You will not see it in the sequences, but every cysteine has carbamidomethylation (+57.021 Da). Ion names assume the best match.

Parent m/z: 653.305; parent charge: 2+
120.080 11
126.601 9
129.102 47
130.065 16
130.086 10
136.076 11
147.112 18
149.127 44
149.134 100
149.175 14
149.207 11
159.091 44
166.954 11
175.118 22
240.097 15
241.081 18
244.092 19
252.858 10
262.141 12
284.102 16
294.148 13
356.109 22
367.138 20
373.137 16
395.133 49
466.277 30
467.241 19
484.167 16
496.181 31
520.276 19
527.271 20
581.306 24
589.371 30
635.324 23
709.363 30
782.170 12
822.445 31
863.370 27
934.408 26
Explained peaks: 129.102 [y1-H2O], 130.086 [y1-NH3], 136.076 [immonium Y], 147.112 [y1], 241.081 [b2], 356.109 [b3], 373.137 [EDQ internal], 466.277 [y3], 467.241 [y7-NH3 2+], 484.167 [b4], 581.306 [y4], 709.363 [y5], 822.445 [y6]
Peptide call: [-17.0265]-QEDQLQDYRK
Estimated probability: 0.99
Elemental formula: C55H84N16O21; Cleavages seen: 7 of 9; Protein: Protein GOLM2 (GOLM2, Q6P4E1); Protein's organism: Homo sapiens; Precursor neutral mass: 1304.595 Da

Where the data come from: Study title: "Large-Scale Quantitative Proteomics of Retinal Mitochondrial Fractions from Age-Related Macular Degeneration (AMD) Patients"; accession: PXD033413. Organism of origin: Homo sapiens. Sample details: material: retinal pigment epithelium, organelle-enriched fraction; clinical group: early AMD (Minnesota Grading System stage 2). Proteins were subjected to digestion with trypsin. Data were collected on Orbitrap Fusion Lumos.